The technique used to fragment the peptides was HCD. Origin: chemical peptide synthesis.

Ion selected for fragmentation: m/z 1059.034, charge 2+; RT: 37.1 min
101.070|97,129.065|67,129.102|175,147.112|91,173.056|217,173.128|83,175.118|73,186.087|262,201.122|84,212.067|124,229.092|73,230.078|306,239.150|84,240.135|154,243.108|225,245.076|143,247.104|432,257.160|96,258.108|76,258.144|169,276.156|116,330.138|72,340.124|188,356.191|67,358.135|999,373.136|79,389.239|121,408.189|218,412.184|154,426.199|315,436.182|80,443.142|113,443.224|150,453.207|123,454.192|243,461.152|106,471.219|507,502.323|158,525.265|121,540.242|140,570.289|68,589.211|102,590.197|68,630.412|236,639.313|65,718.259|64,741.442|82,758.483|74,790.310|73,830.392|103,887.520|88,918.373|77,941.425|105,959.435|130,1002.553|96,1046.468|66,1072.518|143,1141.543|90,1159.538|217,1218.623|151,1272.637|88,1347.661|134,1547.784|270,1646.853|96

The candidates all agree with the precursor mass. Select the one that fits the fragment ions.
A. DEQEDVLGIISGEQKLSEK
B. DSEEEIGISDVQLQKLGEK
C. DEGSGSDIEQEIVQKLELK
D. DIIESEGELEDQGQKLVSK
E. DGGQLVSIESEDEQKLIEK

DGGQLVSIESEDEQKLIEK, candidate E. Compare the matched b and y ions: 4 for A, 4 for B, 6 for C, 4 for D and 17 for E.

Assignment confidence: 0.99
Assigned peaks:
ion	m/z
b4	358.135
b5	471.219
b3	230.078
y13	1547.784
int. GQ	186.087
b5-NH3	454.192
y5	630.412
int. GGQ	243.108
b2	173.056
b4-H2O	340.124
y1-H2O	129.102
y2-H2O	258.144
y4	502.323
y10	1218.623
a5	443.224
int. ED	245.076
y11	1347.661
b3-H2O	212.067
b5-H2O	453.207
y3	389.239
y2	276.156
int. ESED	461.152
imm Q	101.070
y14	1646.853
y8	1002.553
int. QK	257.160
y1	147.112
y7	887.520
int. SI	201.122
int. SI-CO	173.128
y6-NH3	741.442
int. DEQ	373.136
int. EQ	258.108
y6	758.483
b6	570.289
int. GGQL	356.191
b7-H2O	639.313